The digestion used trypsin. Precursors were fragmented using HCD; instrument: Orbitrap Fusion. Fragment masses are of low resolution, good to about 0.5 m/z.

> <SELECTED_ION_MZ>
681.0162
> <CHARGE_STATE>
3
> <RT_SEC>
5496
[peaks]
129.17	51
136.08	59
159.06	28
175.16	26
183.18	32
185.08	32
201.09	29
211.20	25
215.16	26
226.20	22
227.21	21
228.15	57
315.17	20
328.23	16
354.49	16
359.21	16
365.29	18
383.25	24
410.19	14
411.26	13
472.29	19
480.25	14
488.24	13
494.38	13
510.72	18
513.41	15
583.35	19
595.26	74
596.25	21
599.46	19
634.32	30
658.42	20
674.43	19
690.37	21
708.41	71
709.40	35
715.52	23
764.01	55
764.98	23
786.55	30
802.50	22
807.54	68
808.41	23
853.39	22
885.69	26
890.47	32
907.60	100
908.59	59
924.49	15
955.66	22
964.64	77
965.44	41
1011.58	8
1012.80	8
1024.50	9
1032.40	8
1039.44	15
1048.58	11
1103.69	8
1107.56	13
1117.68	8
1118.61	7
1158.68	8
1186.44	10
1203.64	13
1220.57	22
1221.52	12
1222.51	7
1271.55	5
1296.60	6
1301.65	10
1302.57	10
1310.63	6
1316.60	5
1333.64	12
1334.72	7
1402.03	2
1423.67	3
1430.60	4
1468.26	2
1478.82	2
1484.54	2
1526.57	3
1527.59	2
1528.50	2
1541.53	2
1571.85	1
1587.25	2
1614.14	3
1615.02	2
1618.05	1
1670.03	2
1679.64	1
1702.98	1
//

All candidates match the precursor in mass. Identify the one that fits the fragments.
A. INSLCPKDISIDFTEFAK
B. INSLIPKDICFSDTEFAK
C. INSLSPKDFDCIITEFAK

C, sequence INSLSPKDFDCIITEFAK. For the b and y ions, the match counts are 10 for A, 12 for B and 23 for C.

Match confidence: 99%
Assignments: y1-H2O = 129.17, y3^2 = 183.18, y2-NH3 = 201.09, b2-NH3 = 211.20, b2 = 228.15, b3 = 315.17, y3 = 365.29, b4-H2O = 410.19, y4 = 494.38, y5 = 595.26, y5 13C = 596.25, b12-H2O^2 = 658.42, y6-H2O = 690.37, y6 = 708.41, y6 13C = 709.40, y13^2 = 764.01, y14^2 = 807.54, y16^2 = 907.60, y8 = 924.49, y17-H2O^2 = 955.66, y17^2 = 964.64, y9 = 1039.44, b10 = 1117.68, b10 13C = 1118.61, y10 = 1186.44, b11 = 1220.57, b11 13C = 1221.52, y11 = 1301.65, y11 13C = 1302.57, b12-NH3 = 1316.60, b12 = 1333.64, b12 13C = 1334.72, y13 = 1526.57, y13 13C = 1527.59